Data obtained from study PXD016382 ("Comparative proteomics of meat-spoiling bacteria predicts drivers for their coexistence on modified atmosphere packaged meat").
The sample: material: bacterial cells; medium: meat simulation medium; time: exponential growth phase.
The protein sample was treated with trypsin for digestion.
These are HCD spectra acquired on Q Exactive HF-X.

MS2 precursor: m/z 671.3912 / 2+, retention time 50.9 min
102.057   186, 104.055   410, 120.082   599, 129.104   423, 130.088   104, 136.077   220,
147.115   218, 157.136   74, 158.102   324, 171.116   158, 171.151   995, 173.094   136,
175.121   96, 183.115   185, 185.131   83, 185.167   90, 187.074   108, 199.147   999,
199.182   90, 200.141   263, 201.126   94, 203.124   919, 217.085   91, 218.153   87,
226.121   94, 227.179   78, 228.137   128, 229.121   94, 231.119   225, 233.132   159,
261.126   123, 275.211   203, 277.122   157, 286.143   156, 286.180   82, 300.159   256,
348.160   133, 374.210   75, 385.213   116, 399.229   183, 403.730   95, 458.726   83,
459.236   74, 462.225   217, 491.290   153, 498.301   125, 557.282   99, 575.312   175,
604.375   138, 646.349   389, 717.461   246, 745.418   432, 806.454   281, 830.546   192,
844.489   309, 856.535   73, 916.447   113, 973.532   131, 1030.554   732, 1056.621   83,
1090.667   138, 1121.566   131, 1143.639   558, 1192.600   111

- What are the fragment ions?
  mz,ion
147.115,y1 +K
218.153,y2 +A
462.225,y4 +DE
575.312,y5 +I
646.349,y6 +A
745.418,y7 +V
844.489,y8 +V
973.532,y9 +E
1030.554,y10 +G
1143.639,y11 +I
199.147,b2 +VV
498.301,b5 +IGE
129.104,y1-H2O
130.088,y1-NH3
200.141,y2-H2O
201.126,y2-NH3
171.151,a2
286.143,int. GEV
300.159,int. IGE
385.213,int. GEVV
399.229,int. VIGE
102.057,imm E

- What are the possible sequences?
  VVIGEVVAIDEAK [0.99]

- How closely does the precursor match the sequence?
  Calc. m/z 671.3848, error +9.5 ppm.

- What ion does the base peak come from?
  What appears at m/z 199.147 is b2, namely the first 2 residues (VV), charge 1+.

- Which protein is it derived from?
  Ribosomal RNA small subunit methyltransferase E (KII88_06360, A0AB35G027, Leuconostoc gelidum), residues 48 to 60.